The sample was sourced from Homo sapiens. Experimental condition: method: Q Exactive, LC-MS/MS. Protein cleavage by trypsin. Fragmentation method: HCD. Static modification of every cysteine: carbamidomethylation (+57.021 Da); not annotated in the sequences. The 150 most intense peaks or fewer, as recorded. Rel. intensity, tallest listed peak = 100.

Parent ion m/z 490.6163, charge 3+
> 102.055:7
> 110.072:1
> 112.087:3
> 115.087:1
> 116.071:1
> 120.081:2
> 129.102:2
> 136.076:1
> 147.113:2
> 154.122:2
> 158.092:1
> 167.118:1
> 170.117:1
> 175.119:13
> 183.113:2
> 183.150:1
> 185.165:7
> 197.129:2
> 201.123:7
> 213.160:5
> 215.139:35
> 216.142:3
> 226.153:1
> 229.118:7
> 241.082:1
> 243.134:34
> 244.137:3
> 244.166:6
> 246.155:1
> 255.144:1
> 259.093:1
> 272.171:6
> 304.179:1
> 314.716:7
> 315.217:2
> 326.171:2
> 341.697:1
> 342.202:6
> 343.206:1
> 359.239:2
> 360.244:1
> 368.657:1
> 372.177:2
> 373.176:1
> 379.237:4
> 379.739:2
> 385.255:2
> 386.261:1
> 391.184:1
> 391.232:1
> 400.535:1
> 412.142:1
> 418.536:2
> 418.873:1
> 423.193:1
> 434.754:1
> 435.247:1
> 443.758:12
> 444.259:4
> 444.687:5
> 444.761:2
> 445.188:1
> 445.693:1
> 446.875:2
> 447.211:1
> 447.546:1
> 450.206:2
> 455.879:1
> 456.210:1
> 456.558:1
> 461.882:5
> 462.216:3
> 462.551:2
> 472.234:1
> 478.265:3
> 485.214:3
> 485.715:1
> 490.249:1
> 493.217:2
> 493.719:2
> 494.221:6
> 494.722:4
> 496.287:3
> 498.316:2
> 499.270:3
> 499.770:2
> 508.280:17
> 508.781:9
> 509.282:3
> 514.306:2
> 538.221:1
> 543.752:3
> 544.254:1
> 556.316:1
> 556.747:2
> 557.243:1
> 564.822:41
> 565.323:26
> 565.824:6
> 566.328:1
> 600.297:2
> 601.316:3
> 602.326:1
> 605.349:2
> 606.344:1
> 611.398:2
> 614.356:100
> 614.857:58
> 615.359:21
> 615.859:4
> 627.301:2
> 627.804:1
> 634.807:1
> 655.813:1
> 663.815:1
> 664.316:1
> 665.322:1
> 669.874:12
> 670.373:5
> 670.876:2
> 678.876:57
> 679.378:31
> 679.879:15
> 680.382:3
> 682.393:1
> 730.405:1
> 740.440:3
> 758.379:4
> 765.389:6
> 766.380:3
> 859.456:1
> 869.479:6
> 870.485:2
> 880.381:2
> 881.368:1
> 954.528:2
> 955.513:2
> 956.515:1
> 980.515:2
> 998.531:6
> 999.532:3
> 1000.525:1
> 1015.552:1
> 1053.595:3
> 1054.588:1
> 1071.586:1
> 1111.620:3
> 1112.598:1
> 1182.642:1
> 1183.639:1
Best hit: IEVLEEELRLAR
Match probability: 99%
Runners-up: none
Modifications: none
Molecular formula: C64H112N18O21
Calculated monoisotopic mass: 1468.8249 Da
Precursor mass error: +1.4 ppm
Protein match: Desmoplakin (DSP, P15924)
Taxon: Homo sapiens
Order not fixed by the main ion series: L8-R9
Identified fragments: 102.06 -> E immonium | 112.09 -> R-17 immonium | 158.09 -> y1-17 | 175.12 -> y1 | 185.17 -> internal VL-28 | 201.12 -> internal EV-28 | 213.16 -> internal VL | 215.14 -> a2 | 216.14 -> a2 iso1 | 229.12 -> internal EV | 241.08 -> internal EE-18 | 243.13 -> b2 | 244.14 -> b2 iso1 | 246.16 -> y2 | 259.09 -> internal EE | 314.72 -> y5(2+) | 315.22 -> y5(2+) iso1 | 342.20 -> b3 | 343.21 -> b3 iso1 | 359.24 -> y3 | 360.24 -> y3 iso1 | 372.18 -> internal LEE | 379.24 -> y6(2+) | 379.74 -> y6(2+) iso1 | 434.75 -> y7-18(2+) | 435.25 -> y7-17(2+) | 443.76 -> y7(2+) | 444.26 -> y7(2+) iso1 | 444.76 -> y7(2+) iso2 | 498.32 -> y4-17 | 499.27 -> y8-18(2+) | 499.77 -> y8-18(2+) iso1 | 508.28 -> y8(2+) | 508.78 -> y8(2+) iso1 | 509.28 -> y8(2+) iso2 | 564.82 -> y9(2+) | 565.32 -> y9(2+) iso1 | 565.82 -> y9(2+) iso2 | 566.33 -> y9(2+) iso3 | 605.35 -> y10-18(2+) | 611.40 -> y5-17 | 614.36 -> y10(2+) | 614.86 -> y10(2+) iso1 | 615.36 -> y10(2+) iso2 | 615.86 -> y10(2+) iso3 | 669.87 -> y11-18(2+) | 670.37 -> y11-18(2+) iso1 | 670.88 -> y11-18(2+) iso2 | 678.88 -> y11(2+) | 679.38 -> y11(2+) iso1 | 679.88 -> y11(2+) iso2 | 680.38 -> y11(2+) iso3 | 740.44 -> y6-17 | 869.48 -> y7-17 | 870.49 -> y7-17 iso1 | 998.53 -> y8-17 | 999.53 -> y8-17 iso1 | 1015.55 -> y8